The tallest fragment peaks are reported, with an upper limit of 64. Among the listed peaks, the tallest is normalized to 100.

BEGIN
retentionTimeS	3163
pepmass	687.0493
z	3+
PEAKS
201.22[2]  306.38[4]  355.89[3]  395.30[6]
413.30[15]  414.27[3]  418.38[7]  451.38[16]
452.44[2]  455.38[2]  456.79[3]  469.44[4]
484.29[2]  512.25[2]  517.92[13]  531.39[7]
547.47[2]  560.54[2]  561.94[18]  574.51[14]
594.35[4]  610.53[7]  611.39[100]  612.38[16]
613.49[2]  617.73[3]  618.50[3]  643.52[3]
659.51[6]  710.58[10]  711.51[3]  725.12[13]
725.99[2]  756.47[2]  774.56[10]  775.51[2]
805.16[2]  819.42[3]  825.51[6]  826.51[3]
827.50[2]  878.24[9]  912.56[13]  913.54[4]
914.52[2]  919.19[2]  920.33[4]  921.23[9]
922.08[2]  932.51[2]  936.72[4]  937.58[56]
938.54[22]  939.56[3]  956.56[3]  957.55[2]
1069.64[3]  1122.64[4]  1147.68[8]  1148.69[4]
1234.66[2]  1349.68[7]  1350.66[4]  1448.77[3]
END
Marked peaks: y2(2+) at 306.38, y3(2+) at 355.89, y4(2+) at 413.30, b1 at 418.38, y1 at 451.38, y1 M+1 at 452.44, y5(2+) at 456.79, b6(2+) at 517.92, b2 at 531.39, y7(2+) at 561.94, b7(2+) at 574.51, y2-NH3 at 594.35, y2 at 611.39, y2 M+1 at 612.38, y8(2+) at 643.52, b3 at 659.51, y3 at 710.58, y3 M+1 at 711.51, b10(2+) at 725.12, b4 at 774.56, b4 M+1 at 775.51, b11(2+) at 805.16, y4 at 825.51, y4 M+1 at 826.51, y5 at 912.56, y5 M+1 at 913.54, b5 at 937.58, b5 M+1 at 938.54, y7 at 1122.64, b7 at 1147.68, b7 M+1 at 1148.69, b8 at 1234.66, b9 at 1349.68, b9 M+1 at 1350.66, b10 at 1448.77
Peptide: [iTRAQ8plex]-LLQDYPISDVC[Carbamidomethyl]K[iTRAQ8plex] [near certain, 99%]
Modified residues: an iTRAQ 8-plex tag on the N-terminus, carbamidomethylation on C11 and an iTRAQ 8-plex tag on K12; Calculated monoisotopic mass: 2058.1281 Da; Precursor mass error: -1.0 ppm; Matched intensity: 81%; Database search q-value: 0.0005

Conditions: The sample was prepared from Rattus rattus. Sample details: material: INS-1E insulinoma cells; strain: INS-1E. Proteins were subjected to digestion with trypsin. Recorded with CID fragmentation (instrument: LTQ Orbitrap Velos). Fragments were measured at unit resolution, so match them within 0.5 m/z.